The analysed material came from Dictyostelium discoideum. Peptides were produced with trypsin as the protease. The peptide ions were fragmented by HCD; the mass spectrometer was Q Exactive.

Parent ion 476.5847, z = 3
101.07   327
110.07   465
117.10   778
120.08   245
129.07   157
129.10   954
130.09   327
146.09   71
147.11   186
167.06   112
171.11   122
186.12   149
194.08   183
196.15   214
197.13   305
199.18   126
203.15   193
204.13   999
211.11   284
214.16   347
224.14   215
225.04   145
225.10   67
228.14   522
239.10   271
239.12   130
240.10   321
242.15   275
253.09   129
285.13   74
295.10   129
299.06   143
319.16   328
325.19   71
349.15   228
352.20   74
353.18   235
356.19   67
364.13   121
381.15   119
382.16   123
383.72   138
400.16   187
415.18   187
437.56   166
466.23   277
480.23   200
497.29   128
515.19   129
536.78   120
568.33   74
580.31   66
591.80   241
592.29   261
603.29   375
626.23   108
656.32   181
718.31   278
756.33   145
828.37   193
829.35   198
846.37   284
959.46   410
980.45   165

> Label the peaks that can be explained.
101.07: imm. Q, 110.07: imm. H, 120.08: imm. F, 129.10: y1-H2O, 130.09: y1-NH3, 147.11: y1, 186.12: y2-H2O, 204.13: y2, 211.11: b2-NH3, 214.16: internal-QL-CO, 225.10: internal-DH-CO, 228.14: b2, 242.15: internal-QL, 253.09: internal-DH, 285.13: internal-HF, 319.16: y3, 356.19: b3, 381.15: internal-QDH, 400.16: internal-DHF, 415.18: y7-NH3++, 466.23: y4, 480.23: y8++, 515.19: internal-DHFN[+0.9840], 536.78: y9++, 591.80: y10-H2O++, 592.29: y10-NH3++, 603.29: y5, 656.32: y11-NH3++, 718.31: y6, 828.37: y7-H2O, 829.35: y7-NH3, 846.37: y7, 959.46: y8

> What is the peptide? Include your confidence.
VQQLLQDHFN[+0.9840]GK, probability 0.99

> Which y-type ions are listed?
y1, y2, y3, y4, y5, y6, y7, y8 and y9.

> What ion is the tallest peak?
m/z 204.13: y2, the last 2 residues (GK), charge 1+.

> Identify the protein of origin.
Heat shock cognate 70 kDa protein 2 (hspE-1, Q557E0), residues 345 to 356.

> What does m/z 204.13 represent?
What appears at m/z 204.13 is y2, namely the last 2 residues (GK), charge 1+.